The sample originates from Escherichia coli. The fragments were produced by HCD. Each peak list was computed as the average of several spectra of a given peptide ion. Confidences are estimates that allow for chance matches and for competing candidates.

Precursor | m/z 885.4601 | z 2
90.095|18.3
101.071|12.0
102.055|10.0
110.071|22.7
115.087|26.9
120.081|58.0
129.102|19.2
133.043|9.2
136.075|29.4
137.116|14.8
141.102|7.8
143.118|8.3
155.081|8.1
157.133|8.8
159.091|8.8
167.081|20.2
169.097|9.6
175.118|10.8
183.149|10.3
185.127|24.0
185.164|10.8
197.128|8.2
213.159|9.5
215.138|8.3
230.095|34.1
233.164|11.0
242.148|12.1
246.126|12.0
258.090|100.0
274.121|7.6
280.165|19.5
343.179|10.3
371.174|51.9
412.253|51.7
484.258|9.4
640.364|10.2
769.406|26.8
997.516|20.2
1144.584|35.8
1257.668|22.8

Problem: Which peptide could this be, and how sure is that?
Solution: AAPC(+57.02)IIFIDEIDAVGR(+10.01)
Certainty: firm

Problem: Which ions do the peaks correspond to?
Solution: 120.081 = imm. F, 371.174 = int(PC(+57.02)I), 412.253 = y4+, 1144.584 = y10+, 115.087 = a2+, 769.406 = y7+, 185.127 = y1+, 1257.668 = y11+, 997.516 = y9+, 242.148 = y2+, 640.364 = y6+, 102.055 = imm. E, 484.258 = int(PC(+57.02)II), 133.043 = imm. C(cam)

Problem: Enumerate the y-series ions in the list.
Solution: y1, y2, y4, y6, y7, y9, y10 and y11.

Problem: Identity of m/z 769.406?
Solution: The peak at m/z 769.406 belongs to y7+, i.e. the last 7 residues (EIDAVGR), charge 1+.